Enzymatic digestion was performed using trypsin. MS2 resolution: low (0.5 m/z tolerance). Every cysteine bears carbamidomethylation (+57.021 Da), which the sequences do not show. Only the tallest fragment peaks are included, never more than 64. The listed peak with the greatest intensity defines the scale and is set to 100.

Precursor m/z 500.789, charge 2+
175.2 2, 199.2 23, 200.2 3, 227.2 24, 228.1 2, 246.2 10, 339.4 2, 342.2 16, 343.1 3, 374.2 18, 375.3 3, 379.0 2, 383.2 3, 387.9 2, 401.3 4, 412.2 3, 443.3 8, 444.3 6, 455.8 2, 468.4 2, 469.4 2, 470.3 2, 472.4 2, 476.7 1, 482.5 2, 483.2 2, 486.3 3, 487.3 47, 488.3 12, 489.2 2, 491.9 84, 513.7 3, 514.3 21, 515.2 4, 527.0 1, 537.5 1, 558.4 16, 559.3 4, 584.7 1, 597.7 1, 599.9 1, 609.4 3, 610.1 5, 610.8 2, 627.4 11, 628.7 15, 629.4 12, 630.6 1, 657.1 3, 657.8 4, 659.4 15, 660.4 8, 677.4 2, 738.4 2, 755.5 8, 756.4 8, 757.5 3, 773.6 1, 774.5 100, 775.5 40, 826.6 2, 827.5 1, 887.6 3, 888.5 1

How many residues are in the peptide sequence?
9 residues in total.

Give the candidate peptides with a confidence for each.
LLDTALQAR (confidence 0.99)

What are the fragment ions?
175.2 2 y1, 199.2 23 a2, 200.2 3 ?, 227.2 24 b2, 228.1 2 ?, 246.2 10 y2, 339.4 2 ?, 342.2 16 b3, 343.1 3 ?, 374.2 18 y3, 375.3 3 y3+i, 379.0 2 ?, 383.2 3 ?, 387.9 2 ?, 401.3 4 ?, 412.2 3 ?, 443.3 8 b4, 444.3 6 ?, 455.8 2 ?, 468.4 2 ?, 469.4 2 ?, 470.3 2 ?, 472.4 2 ?, 476.7 1 ?, 482.5 2 ?, 483.2 2 ?, 486.3 3 a5, 487.3 47 y4, 488.3 12 y4+i, 489.2 2 ?, 491.9 84 parent-H2O²⁺, 513.7 3 ?, 514.3 21 b5, 515.2 4 b5+i, 527.0 1 ?, 537.5 1 ?, 558.4 16 y5, 559.3 4 y5+i, 584.7 1 ?, 597.7 1 ?, 599.9 1 ?, 609.4 3 b6-H2O, 610.1 5 ?, 610.8 2 ?, 627.4 11 b6, 628.7 15 ?, 629.4 12 ?, 630.6 1 ?, 657.1 3 ?, 657.8 4 ?, 659.4 15 y6, 660.4 8 y6+i, 677.4 2 ?, 738.4 2 ?, 755.5 8 b7, 756.4 8 y7-H2O, 757.5 3 ?, 773.6 1 ?, 774.5 100 y7, 775.5 40 y7+i, 826.6 2 b8, 827.5 1 b8+i, 887.6 3 y8, 888.5 1 y8+i

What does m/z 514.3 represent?
For m/z 514.3, the assignment is b5: the first 5 residues (LLDTA), charge 1+.

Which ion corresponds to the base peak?
For m/z 774.5, the assignment is y7: the last 7 residues (DTALQAR), charge 1+.